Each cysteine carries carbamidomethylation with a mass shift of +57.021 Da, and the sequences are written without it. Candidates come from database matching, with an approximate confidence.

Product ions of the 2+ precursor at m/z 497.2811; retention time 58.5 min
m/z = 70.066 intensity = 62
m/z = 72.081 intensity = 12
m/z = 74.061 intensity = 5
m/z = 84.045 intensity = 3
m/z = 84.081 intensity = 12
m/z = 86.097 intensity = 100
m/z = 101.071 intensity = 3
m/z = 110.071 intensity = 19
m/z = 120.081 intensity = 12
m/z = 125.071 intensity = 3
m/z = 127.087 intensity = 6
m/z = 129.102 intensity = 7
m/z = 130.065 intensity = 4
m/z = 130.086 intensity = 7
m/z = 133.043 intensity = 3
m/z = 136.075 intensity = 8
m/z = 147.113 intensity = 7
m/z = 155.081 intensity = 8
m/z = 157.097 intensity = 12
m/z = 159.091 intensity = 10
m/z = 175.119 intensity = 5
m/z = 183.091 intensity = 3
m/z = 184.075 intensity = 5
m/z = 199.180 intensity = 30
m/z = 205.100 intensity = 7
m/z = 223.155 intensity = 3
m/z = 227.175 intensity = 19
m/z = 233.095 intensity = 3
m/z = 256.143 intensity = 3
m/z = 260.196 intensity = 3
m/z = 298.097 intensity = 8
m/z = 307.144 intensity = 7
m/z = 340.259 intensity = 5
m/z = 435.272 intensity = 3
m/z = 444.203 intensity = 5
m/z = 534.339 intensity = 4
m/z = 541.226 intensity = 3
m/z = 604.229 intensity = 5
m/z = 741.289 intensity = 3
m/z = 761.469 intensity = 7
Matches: {"TMNLVLFR": 0.98}
Precursor error: -0.1 ppm | Measured neutral mass: 992.548 Da
Peak labels: 175.119 -> y1 | 435.272 -> y3 | 534.339 -> y4 | 761.469 -> y6 | 233.095 -> b2 | 74.061 -> a1 | 205.100 -> a2 | 72.081 -> imm. V | 86.097 -> imm. L/I | 120.081 -> imm. F

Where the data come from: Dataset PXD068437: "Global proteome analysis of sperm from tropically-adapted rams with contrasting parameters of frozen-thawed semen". Derived from Ovis aries. Sample details: strain: hair sheep. Digestion of the proteins employed trypsin. MS/MS acquired on Q Exactive Plus.